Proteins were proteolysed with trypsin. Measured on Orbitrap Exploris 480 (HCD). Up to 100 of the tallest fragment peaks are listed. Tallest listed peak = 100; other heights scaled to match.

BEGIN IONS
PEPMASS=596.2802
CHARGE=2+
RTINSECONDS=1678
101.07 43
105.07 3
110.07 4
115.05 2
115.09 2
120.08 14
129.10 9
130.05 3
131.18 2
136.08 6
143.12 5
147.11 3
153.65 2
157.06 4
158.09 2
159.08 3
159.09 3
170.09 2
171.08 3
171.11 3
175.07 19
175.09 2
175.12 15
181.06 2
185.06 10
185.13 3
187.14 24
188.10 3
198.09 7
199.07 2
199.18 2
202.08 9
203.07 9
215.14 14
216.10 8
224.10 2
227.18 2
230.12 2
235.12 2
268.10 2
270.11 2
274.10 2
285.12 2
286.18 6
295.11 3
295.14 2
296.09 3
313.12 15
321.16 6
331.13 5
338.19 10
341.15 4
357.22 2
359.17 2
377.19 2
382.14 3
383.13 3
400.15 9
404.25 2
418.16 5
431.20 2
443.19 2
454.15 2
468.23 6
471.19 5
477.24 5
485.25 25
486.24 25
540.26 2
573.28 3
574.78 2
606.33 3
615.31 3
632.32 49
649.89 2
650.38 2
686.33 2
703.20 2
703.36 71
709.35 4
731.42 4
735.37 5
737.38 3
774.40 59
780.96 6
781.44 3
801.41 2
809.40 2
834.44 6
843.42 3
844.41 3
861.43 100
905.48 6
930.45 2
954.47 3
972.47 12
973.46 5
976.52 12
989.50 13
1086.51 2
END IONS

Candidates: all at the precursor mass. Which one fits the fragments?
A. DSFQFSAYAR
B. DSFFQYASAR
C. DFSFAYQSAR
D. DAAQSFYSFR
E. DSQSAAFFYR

Which one? E, DSQSAAFFYR. Per candidate, the matched b and y ions number 3 for A, 3 for B, 1 for C, 1 for D and 11 for E.

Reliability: confident, 99%
Labelled peaks: 101.07 -> immonium Q; 120.08 -> immonium F; 136.08 -> immonium Y; 158.09 -> y1-17; 159.08 -> int(SA); 175.07 -> a2; 175.12 -> y1; 185.06 -> b2-18; 188.10 -> int(SQ-28); 198.09 -> int(SQ-18); 203.07 -> b2; 216.10 -> int(SQ); 230.12 -> int(SAA); 295.14 -> int(FF); 313.12 -> b3-18; 321.16 -> y2-17; 331.13 -> b3; 338.19 -> y2; 377.19 -> int(SAAF); 400.15 -> b4-18; 418.16 -> b4; 468.23 -> y3-17; 471.19 -> b5-18; 485.25 -> y3; 486.24 -> y8-18^2+; 632.32 -> y4; 686.33 -> y5-17; 703.36 -> y5; 774.40 -> y6; 843.42 -> y7-18; 844.41 -> y7-17; 861.43 -> y7; 972.47 -> y8-17; 989.50 -> y8